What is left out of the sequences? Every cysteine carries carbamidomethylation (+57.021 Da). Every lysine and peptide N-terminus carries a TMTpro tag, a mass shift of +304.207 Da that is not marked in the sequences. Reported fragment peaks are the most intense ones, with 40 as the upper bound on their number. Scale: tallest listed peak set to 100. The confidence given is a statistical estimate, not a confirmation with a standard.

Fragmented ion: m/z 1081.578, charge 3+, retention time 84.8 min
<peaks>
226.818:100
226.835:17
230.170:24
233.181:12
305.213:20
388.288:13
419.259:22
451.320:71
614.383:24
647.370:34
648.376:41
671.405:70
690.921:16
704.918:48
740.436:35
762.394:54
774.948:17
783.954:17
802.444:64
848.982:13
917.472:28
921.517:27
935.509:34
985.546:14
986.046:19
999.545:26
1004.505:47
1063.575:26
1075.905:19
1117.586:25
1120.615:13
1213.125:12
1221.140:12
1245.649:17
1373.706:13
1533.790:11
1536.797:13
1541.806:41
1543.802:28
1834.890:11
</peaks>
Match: NLDDKTIAS[+27.9949]FQQQLSDMGYK (possible, 55%)
What each peak is:
451.320,y1
614.383,y2
671.405,y3
802.444,y4
917.472,y5
1004.505,y6
1117.586,y7
1245.649,y8
1373.706,y9
1834.890,y13
419.259,b1
647.370,b3
762.394,b4
648.376,b6²⁺
704.918,b7²⁺
740.436,b8²⁺
935.509,b11²⁺
999.545,b12²⁺
1063.575,b13²⁺
1221.140,b16²⁺
1075.905,parent-NH3³⁺
305.213,cleaved tag

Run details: Proteolysis was carried out with trypsin. Instrument used: Orbitrap Fusion Lumos.